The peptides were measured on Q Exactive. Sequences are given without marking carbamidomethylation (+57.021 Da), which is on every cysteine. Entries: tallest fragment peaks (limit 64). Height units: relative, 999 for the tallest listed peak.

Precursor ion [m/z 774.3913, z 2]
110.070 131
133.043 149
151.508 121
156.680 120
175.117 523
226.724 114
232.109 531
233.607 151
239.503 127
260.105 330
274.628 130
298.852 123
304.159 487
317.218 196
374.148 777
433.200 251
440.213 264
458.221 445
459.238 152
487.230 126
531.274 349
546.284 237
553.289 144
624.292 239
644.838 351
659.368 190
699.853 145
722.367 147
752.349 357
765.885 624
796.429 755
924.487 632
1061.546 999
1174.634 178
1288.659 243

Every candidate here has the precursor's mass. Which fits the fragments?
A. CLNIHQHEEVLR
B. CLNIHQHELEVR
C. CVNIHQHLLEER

Chosen: C (CVNIHQHLLEER). Matched b and y ion counts: 1 for A, 1 for B and 17 for C.

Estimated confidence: almost certain, 99%
Peak identities:
Imm-H 110.070
a1 133.043
y1 175.117
a2 232.109
b2 260.105
y2 304.159
b3 374.148
y3 433.200
a4 459.238
b4 487.230
y8^2 531.274
y4 546.284
b5 624.292
y10^2 644.838
y5 659.368
b6 752.349
precursor-NH3^2 765.885
y6 796.429
y7 924.487
y8 1061.546
y9 1174.634
y10 1288.659